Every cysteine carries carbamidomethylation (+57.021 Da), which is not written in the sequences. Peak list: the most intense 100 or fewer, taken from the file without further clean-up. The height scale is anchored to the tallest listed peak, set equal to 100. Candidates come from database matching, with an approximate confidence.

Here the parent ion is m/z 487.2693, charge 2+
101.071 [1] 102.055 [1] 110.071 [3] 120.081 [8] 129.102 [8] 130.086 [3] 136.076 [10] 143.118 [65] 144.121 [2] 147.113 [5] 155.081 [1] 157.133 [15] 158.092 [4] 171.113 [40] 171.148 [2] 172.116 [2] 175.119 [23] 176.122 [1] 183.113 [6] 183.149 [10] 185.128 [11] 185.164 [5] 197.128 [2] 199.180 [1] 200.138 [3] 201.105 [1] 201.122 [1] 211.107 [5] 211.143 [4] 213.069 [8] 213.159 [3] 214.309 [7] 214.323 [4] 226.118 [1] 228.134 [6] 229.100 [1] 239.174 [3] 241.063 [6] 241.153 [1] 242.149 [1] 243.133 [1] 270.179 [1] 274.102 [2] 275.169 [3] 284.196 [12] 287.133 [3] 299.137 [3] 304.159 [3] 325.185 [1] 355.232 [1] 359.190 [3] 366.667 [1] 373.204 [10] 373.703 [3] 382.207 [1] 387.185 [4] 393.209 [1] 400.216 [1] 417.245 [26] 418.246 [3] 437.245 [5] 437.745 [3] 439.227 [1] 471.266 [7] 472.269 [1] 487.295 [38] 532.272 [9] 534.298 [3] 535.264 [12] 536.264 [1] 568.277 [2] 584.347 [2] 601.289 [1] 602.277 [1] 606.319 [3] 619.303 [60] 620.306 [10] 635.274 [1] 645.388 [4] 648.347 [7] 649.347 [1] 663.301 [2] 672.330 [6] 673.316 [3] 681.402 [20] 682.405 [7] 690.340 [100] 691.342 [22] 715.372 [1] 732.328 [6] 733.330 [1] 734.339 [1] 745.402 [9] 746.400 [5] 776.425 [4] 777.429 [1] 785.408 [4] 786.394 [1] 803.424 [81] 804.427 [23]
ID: AVIASDLER
Confidence: 50%
Alternatives: AVIASDIER (50%)
Explained peaks for the first candidate:
  102.055 Imm-E
  143.118 a2
  144.121 a2 isotope
  157.133 internal IA-CO
  158.092 y1-NH3
  171.113 b2
  172.116 b2 isotope
  175.119 y1
  176.122 y1 isotope
  185.128 internal IA
  185.164 internal VI-CO
  213.159 internal VI
  243.133 internal LE
  274.102 internal ASD
  284.196 b3
  287.133 y2-NH3
  304.159 y2
  355.232 b4
  387.185 internal IASD
  393.209 y7-H2O++
  400.216 y3-NH3
  417.245 y3
  418.246 y3 isotope
  532.272 y4
  601.289 y5-H2O
  602.277 y5-NH3
  619.303 y5
  620.306 y5 isotope
  672.330 y6-H2O
  673.316 y6-NH3
  690.340 y6
  691.342 y6 isotope
  785.408 y7-H2O
  786.394 y7-NH3
  803.424 y7
  804.427 y7 isotope

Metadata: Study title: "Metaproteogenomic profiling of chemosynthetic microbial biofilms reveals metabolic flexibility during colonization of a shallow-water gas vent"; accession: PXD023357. Recorded for this sample: organism: microbial mat metagenome (Epsilon- and Gammaproteobacteria); material: filamentous microbial biofilm; setting: shallow-water marine gas vent, about 3 m depth; extract: total protein, Laemmli buffer and urea, in-gel trypsin digest; method: label-free nanoLC-MS/MS, C18, Q Exactive HF, data-dependent acquisition. Peptides were produced with trypsin as the protease.